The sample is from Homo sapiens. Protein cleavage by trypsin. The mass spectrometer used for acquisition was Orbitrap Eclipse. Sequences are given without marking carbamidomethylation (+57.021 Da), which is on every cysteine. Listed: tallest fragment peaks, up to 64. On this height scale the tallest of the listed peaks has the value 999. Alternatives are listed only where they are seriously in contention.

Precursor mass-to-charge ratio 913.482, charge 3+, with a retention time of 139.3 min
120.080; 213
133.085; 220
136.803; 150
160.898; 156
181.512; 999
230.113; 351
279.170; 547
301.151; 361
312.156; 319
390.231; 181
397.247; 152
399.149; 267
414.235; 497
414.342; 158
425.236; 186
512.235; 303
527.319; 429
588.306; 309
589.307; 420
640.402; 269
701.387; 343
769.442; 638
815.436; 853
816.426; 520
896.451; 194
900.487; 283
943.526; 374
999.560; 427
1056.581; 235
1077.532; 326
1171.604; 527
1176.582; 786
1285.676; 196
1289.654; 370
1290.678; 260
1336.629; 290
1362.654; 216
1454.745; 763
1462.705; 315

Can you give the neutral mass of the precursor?
The m/z less the proton mass (1.00728), all multiplied by 3, is 2737.424 Da.

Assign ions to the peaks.
279.170 is y_2; 815.436 is y_7; 943.526 is y_8; 1454.745 is y_13; 230.113 is b_2; 301.151 is b_3; 414.235 is b_4; 527.319 is b_5; 640.402 is b_6; 769.442 is b_7; 900.487 is b_8; 999.560 is b_9; 1056.581 is b_10; 1171.604 is b_11; 399.149 is internal PDAD; 512.235 is internal PDADI; 120.080 is imm F

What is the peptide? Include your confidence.
TQAILLEMVGDLPDADIKPPENVLF
Reliability: 0.99

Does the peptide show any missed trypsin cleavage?
The peptide contains none.